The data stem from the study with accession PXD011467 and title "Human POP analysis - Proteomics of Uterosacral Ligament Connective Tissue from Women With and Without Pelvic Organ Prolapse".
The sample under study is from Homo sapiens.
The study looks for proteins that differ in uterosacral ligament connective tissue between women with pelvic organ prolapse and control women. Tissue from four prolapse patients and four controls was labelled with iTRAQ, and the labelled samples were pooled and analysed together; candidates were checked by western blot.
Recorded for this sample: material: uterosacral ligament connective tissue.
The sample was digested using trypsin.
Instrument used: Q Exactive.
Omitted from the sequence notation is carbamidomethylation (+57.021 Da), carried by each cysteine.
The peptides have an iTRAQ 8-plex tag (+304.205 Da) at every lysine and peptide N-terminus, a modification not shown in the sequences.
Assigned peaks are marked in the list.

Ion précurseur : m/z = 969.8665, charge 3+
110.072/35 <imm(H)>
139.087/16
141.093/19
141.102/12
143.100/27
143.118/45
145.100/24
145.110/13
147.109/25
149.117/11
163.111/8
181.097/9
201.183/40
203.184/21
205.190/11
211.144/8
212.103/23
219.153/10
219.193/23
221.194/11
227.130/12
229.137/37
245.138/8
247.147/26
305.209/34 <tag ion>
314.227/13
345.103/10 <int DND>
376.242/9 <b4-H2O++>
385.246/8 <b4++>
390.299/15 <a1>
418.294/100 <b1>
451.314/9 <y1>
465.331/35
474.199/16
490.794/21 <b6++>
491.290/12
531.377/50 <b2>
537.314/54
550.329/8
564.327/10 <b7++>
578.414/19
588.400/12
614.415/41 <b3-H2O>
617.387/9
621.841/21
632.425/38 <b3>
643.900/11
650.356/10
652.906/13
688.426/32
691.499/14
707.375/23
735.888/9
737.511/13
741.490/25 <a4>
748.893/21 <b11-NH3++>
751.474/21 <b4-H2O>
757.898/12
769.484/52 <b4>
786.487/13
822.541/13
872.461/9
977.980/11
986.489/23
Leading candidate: IITHPNFNGNTLDNDIM(ox)LIK [0.90]
Modified residues: oxidation on M17 | Molecular formula: C115[13C]14H211N33[15N]2O38S | Monoisotopic mass: 2906.5785 Da | Bonds covered: 7 of 19 | Protein match: Trypsin (P00761) | Taxon: Sus scrofa | Order not fixed by the main ion series: P5-N6, N8-I19